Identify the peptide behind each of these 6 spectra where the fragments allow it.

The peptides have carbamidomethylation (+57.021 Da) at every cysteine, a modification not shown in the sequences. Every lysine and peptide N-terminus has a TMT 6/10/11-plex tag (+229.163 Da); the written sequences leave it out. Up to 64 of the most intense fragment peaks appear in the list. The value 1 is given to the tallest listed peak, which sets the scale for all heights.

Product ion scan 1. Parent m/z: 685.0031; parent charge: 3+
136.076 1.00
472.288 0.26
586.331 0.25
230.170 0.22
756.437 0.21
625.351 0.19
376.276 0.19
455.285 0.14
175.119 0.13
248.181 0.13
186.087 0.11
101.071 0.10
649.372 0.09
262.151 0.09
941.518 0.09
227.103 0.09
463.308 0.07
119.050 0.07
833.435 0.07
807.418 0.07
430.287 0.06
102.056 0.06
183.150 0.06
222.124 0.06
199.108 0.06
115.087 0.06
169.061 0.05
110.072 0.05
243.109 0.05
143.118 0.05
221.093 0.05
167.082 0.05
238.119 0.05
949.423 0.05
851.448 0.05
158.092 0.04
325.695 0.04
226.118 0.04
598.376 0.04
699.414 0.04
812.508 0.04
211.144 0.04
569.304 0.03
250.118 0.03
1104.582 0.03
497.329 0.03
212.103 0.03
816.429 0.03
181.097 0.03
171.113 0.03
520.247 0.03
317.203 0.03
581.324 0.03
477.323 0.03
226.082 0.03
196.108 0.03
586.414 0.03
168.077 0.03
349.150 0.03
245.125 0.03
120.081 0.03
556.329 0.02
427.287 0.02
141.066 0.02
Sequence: PQTS(ph)PEYGQGINPISR (prob. 98%)
Fragment assignments: 101.071: imm. Q; 102.056: imm. E; 136.076: imm. Y; 143.118: int. GI-CO; 158.092: y1-NH3; 171.113: int. GI; 175.119: y1; 183.150: int. PI-CO; 186.087: int. GQ; 199.108: int. PE-CO; 211.144: int. PI; 212.103: int. NP; 221.093: int. YG; 227.103: int. PE; 230.170: tag ion; 243.109: int. GQG; 245.125: y2-NH3; 262.151: y2; 349.150: int. YGQ; 427.287: a2; 455.285: b2; 472.288: y4; 556.329: b3; 569.304: y5-NH3; 586.331: y5; 625.351: b4-H3PO4; 699.414: y6; 756.437: y7; 851.448: b6-H3PO4; 941.518: y9; 949.423: b6; 1104.582: y10

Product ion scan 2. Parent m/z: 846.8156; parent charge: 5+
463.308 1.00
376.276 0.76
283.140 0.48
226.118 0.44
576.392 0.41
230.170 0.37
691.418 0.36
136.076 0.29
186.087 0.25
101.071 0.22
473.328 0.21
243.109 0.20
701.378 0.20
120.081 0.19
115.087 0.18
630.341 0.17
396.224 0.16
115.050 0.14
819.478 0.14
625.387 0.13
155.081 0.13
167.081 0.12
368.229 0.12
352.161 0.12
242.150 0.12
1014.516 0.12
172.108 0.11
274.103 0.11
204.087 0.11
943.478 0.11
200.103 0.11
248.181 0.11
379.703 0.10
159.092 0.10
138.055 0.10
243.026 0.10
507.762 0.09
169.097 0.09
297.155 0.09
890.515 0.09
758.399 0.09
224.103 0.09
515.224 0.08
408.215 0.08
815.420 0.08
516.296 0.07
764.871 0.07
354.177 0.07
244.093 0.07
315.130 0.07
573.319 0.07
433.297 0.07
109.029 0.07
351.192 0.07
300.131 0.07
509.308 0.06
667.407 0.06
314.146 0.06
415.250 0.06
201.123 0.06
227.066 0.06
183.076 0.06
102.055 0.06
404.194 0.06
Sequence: unidentified

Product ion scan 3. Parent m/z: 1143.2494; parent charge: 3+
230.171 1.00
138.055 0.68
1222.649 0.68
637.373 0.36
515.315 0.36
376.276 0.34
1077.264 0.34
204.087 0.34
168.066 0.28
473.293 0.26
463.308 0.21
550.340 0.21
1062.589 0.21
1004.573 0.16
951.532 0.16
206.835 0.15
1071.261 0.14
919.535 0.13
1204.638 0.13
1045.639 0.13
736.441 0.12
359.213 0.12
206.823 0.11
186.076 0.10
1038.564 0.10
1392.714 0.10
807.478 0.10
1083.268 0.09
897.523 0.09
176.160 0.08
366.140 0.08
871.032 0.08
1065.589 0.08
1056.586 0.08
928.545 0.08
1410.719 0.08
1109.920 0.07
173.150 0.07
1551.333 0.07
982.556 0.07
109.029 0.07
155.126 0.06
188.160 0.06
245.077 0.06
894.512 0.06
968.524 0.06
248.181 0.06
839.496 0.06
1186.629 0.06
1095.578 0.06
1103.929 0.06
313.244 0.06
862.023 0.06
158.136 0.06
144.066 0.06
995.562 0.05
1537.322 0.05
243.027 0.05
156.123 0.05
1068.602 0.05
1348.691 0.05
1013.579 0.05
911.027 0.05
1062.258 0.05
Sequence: unassigned

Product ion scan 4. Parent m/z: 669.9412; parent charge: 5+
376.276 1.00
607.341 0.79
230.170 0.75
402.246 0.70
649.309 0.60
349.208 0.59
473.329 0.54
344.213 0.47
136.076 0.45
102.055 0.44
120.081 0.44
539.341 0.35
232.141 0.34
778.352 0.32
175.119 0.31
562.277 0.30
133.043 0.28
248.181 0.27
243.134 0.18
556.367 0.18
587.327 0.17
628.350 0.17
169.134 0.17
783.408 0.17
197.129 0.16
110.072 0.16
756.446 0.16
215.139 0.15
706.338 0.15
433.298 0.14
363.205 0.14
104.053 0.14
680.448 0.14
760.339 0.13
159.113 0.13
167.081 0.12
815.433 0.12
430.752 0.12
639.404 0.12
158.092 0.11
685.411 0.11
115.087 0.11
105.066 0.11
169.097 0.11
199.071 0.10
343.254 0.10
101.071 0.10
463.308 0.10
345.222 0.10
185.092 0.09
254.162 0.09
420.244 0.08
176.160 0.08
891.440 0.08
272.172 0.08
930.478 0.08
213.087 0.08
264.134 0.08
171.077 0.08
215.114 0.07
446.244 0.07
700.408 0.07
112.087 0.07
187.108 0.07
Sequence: not identified

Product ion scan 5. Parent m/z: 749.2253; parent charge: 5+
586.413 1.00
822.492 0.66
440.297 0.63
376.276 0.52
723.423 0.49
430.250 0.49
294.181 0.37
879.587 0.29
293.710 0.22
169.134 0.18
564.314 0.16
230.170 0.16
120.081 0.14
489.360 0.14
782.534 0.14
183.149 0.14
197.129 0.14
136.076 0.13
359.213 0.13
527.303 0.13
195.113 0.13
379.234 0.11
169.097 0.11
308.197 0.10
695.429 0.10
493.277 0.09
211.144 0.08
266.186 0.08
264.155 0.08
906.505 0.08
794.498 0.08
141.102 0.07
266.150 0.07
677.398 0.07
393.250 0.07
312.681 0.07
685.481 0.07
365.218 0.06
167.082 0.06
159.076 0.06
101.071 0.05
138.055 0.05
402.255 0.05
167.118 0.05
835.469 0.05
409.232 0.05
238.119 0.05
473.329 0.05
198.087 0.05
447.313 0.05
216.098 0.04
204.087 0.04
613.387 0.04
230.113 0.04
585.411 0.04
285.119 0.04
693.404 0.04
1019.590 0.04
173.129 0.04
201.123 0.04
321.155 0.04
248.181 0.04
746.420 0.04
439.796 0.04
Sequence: unknown

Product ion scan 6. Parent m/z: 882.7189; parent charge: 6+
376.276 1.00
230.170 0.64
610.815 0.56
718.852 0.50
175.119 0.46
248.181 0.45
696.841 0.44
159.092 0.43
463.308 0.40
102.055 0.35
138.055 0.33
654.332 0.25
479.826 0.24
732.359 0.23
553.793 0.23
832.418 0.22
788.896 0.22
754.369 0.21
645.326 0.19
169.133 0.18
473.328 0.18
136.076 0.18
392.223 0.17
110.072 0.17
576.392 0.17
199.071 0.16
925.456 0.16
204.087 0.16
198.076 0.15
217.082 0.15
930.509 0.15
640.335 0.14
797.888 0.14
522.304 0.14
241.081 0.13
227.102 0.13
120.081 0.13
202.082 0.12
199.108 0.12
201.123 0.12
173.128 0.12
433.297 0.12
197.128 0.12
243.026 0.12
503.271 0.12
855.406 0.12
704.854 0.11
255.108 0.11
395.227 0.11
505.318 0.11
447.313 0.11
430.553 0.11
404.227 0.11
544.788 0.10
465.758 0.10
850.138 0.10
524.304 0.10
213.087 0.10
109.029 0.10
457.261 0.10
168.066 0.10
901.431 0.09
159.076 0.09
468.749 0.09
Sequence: no peptide assigned

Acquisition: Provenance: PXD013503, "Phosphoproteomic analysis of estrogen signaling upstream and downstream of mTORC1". The sample was prepared from Homo sapiens. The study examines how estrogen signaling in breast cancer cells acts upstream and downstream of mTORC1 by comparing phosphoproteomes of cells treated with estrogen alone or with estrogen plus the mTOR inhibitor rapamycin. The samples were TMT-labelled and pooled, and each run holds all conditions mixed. The measurements were made on Q Exactive.